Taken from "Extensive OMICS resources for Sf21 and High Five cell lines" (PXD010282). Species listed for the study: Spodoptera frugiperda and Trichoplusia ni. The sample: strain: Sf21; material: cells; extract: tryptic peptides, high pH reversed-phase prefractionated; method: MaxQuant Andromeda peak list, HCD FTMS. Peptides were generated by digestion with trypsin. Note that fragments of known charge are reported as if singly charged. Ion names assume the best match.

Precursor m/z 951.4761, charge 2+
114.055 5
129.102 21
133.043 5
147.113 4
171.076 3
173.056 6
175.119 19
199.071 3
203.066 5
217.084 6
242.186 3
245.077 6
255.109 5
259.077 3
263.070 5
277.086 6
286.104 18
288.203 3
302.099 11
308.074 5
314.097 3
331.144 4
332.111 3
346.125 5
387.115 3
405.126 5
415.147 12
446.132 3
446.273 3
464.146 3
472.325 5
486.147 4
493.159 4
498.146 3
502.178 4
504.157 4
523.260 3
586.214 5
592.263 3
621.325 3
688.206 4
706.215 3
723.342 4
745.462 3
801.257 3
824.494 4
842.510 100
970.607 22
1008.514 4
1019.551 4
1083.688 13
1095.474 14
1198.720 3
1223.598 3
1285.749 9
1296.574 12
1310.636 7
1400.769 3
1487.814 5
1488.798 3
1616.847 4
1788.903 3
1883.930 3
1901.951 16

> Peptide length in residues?
The peptide is 18 residues long.

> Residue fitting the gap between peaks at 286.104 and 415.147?
Taking the difference yields 129.043, in agreement with glutamate (E), residue mass 129.043.

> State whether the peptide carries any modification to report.
Yes, namely acetylation on the N-terminus.

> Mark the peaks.
y8 (842.510), y9 (970.607), y1 (175.119), b3 (286.104), precursor (1901.951), y10 (1083.688), b4 (415.147), int(GDE) (302.099), y12 (1285.749), int(DE) (245.077), int(GD) (173.056), int(ES) (217.084), int(SD) (203.066), b1 (114.055), int(SDSD) (405.126), y4 (472.325), y14 (1487.814), b5 (502.178), y15 (1616.847), y8-H2O (824.494), int(LK) (242.186), y11 (1198.720), y2 (288.203), y7 (745.462), int(DES) (332.111), int(DES-H2O) (314.097), y17 (1788.903), b8-H2O (801.257), b2 (171.076), y13 (1400.769), int(ES-H2O) (199.071)

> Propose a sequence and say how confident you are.
- [+42.0106]-AGDESDSDLKPSSVAIIR: 99%

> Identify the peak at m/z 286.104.
The ion observed at m/z 286.104 is b3. It represents the first 3 residues (AGD), charge 1+.

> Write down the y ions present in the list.
y1, y2, y4, y7, y8, y9, y10, y11, y12, y13, y14, y15 and y17.

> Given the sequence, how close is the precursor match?
-0.1 ppm, based on a calculated m/z of 951.4762.

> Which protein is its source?
SFRICE_002204 (LOC118267310, A0A2H1X2V5, Spodoptera frugiperda), residues 2 to 19.